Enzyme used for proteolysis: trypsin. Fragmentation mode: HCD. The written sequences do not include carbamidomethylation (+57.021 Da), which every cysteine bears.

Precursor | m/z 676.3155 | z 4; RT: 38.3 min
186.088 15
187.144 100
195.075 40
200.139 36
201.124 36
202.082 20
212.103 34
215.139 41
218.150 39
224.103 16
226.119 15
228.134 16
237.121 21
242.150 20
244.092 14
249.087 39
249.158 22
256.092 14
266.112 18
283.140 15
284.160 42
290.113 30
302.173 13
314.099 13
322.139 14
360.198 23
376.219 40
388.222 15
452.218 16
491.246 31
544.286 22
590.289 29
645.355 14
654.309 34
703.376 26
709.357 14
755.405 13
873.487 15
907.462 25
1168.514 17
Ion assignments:
b2-NH3 195.075
y4 376.219
y2 218.150
y2-H2O 200.139
y2-NH3 201.124
y6 654.309
b2 212.103
y5 491.246
y5-H2O++ 237.121
b3-NH3 266.112
y11 1168.514
b3 283.140
Interpretation: NPATYLDHGETVHVDGDNLYDSAAK, 0.90
Chemical formula: C116H172N32O43
Theoretical neutral mass: 2701.2256 Da
Bond coverage: 7 of 24
Neutral mass: 2701.233 Da
Residues whose order the peaks leave open: N1-P2, T4-V14, D15-L19, S22-A23, A24-K25